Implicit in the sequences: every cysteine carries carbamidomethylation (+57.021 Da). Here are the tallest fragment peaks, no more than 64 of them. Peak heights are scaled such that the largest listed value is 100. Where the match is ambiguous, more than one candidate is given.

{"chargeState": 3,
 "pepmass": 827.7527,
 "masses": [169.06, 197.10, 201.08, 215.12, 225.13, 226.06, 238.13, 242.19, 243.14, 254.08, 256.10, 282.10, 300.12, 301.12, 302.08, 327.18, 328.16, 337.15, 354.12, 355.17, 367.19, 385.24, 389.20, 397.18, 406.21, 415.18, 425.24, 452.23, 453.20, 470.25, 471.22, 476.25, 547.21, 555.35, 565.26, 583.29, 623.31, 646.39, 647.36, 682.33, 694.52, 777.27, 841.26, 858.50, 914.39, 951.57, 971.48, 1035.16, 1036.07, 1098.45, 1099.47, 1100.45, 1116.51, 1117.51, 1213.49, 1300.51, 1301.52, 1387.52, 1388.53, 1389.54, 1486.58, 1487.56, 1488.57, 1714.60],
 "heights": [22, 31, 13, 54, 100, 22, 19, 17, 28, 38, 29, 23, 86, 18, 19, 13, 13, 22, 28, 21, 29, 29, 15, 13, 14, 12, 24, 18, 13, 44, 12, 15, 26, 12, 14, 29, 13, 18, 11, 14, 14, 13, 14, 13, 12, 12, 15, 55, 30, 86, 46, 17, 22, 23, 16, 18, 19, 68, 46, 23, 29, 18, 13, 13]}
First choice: ELGIPASVDLVSSDPSHMVASFSK(+8)
Reliability: secure
Other candidates: nothing close
PTMs: a heavy SILAC label on K24
Calculated mass: 2480.2348 Da
Matched intensity: 50%
Cleavages seen: 16 of 23
Precursor neutral mass: 2480.236 Da
Residues whose order the peaks leave open: E1-L2, P5-V8, D9-L10, P15-S16, S23-K24
Annotation: 225.13 [b2-H2O or y2-NH3]; 1098.45 [y10]; 300.12 [b3]; 1387.52 [y13]; 1035.16 [y20²⁺]; 215.12 [a2]; 1099.47 [y10 13C]; 1388.53 [y13 13C]; 1486.58 [y14]; 243.14 [b2]; 547.21 [y5]; 282.10 [b3-H2O]; 1487.56 [y14 13C]; 646.39 [y6]; 1300.51 [y12]; 242.19 [y2]; 1213.49 [y11]; 476.25 [y4]; 389.20 [y3]; 694.52 [y13²⁺]; 777.27 [y7]; 1714.60 [y16]; 914.39 [y8]

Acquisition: Taxon: Homo sapiens. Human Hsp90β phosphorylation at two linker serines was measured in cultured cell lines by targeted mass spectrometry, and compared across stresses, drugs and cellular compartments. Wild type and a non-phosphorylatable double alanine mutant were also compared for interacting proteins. Instrument | Orbitrap Fusion. Fragment masses are of low resolution, good to about 0.5 m/z.